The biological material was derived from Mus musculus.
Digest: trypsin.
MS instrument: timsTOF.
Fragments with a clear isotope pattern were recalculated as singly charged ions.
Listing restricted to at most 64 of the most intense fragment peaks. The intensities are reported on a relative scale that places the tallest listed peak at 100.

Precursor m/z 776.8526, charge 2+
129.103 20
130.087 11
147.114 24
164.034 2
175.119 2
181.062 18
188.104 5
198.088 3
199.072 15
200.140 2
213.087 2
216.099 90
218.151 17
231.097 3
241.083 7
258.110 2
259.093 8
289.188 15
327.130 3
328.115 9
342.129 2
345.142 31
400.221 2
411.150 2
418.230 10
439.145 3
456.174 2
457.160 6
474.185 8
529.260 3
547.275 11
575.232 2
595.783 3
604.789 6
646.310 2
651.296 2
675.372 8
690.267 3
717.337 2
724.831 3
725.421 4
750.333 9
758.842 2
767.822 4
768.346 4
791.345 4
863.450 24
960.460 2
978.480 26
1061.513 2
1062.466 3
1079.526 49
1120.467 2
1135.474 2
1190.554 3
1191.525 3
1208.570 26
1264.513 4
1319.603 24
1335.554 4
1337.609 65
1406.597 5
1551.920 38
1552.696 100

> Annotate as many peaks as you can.
147.11: y1 +K
218.15: y2 +A
289.19: y3 +A
418.23: y4 +E
547.28: y5 +E
675.37: y6 +K
863.45: y8 +ST
978.48: y9 +D
1079.53: y10 +T
1208.57: y11 +E
604.79: y11++
1337.61: y12 +E
216.10: b2 +SQ
345.14: b3 +E
474.19: b4 +E
575.23: b5 +T
1135.47: b10
1264.51: b11 +E
1335.55: b12 +A
1406.60: b13 +A
129.10: y1-H2O
130.09: y1-NH3
200.14: y2-H2O
400.22: y4-H2O
529.26: y5-H2O
960.46: y9-H2O
1061.51: y10-H2O
1190.55: y11-H2O
595.78: y11-H2O++
1319.60: y12-H2O
724.83: y13-NH3++
198.09: b2-H2O
199.07: b2-NH3
327.13: b3-H2O
328.12: b3-NH3
456.17: b4-H2O
457.16: b4-NH3
188.10: a2
768.35: p-NH3++
1552.70: p
213.09: int ET-H2O
231.10: int ET
241.08: int EE-H2O
258.11: int QE
259.09: int EE

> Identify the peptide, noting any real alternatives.
SQEETDSTKEEAAK - 0.99

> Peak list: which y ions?
y1, y2, y3, y4, y5, y6, y8, y9, y10, y11 and y12.

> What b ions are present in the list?
b2, b3, b4, b5, b10, b11, b12 and b13.

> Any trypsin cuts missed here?
Yes, 1: after K9.

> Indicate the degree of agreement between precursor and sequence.
+0.4 ppm, based on a calculated m/z of 776.8523.